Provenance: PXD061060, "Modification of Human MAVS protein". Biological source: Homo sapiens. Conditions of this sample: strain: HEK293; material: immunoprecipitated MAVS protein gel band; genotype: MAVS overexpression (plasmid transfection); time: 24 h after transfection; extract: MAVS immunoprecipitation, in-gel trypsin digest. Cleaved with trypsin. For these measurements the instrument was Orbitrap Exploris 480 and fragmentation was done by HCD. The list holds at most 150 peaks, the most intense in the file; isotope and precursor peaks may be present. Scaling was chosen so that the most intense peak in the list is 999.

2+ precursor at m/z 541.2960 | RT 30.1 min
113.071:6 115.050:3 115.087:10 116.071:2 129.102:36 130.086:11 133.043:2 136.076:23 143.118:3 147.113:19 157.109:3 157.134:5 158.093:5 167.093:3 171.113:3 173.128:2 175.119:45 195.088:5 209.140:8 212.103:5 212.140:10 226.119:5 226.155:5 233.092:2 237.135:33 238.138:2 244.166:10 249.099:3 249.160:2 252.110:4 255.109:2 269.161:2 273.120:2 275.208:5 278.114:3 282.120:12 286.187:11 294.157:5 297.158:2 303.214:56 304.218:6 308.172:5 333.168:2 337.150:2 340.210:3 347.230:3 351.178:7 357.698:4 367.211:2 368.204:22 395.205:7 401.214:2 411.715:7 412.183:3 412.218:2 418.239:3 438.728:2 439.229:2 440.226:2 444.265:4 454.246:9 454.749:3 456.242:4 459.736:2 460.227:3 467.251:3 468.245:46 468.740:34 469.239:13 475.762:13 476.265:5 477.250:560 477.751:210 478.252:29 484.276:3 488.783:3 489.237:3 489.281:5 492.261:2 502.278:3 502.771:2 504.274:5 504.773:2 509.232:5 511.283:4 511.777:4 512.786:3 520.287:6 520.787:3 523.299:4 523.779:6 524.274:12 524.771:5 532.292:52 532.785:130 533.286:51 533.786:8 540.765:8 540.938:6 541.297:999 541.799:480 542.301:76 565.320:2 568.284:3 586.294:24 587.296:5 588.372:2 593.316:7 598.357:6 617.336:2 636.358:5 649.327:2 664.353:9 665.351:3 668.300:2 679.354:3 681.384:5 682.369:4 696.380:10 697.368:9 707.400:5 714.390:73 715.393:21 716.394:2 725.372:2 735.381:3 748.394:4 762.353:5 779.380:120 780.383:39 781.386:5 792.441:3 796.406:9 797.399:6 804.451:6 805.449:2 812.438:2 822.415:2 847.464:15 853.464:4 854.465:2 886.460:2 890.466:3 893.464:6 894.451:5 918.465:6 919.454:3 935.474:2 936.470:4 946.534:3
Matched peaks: 147.11 y1; 303.21 y2; 418.24 y3; 489.28 y4; 617.34 y5; 714.39 y6; 357.70 y6++; 484.28 y8++; 115.05 b2; 212.10 b3; 368.20 b4; 593.32 b6; 297.16 b6++; 664.35 b7; 779.38 b8; 935.47 b9; 468.25 b9++; 129.10 y1-H2O; 130.09 y1-NH3; 286.19 y2-NH3; 401.21 y3-NH3; 696.38 y6-H2O; 697.37 y6-NH3; 853.46 y7-NH3; 475.76 y8-NH3++; 504.27 y9-NH3++; 351.18 b4-NH3; 762.35 b8-NH3; 459.74 b9-NH3++; 340.21 a4; 565.32 a6; 636.36 a7; 532.29 precursor-H2O++; 532.79 precursor-NH3++; 541.30 precursor++; 412.18 internal PQAD; 568.28 internal PQADR; 304.22 y2 isotope; 476.27 y8-NH3++ isotope; 504.77 y9-NH3++ isotope; 533.29 precursor-NH3++ isotope; 533.79 precursor-NH3++ 2nd isotope; 541.80 precursor++ isotope; 542.30 precursor++ 2nd isotope; 665.35 b7 isotope; 715.39 y6 isotope; 716.39 y6 2nd isotope; 780.38 b8 isotope; 781.39 b8 2nd isotope; 854.47 y7-NH3 isotope
Candidate peptides:
1. GGPRPQADRK, very strong
Molecular formula: C44H76N18O14 | Monoisotopic mass: 1080.5788 Da | Precursor error: -1.3 ppm | Explained intensity: 64% | Cleavages seen: 8 of 9 | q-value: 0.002 | Protein match: Mitochondrial antiviral-signaling protein (MAVS, Q7Z434) | Location: 491-500 | Precursor neutral mass: 1080.577 Da | Peptide ends: one end was not made by the enzyme | Stretches of unproven order: none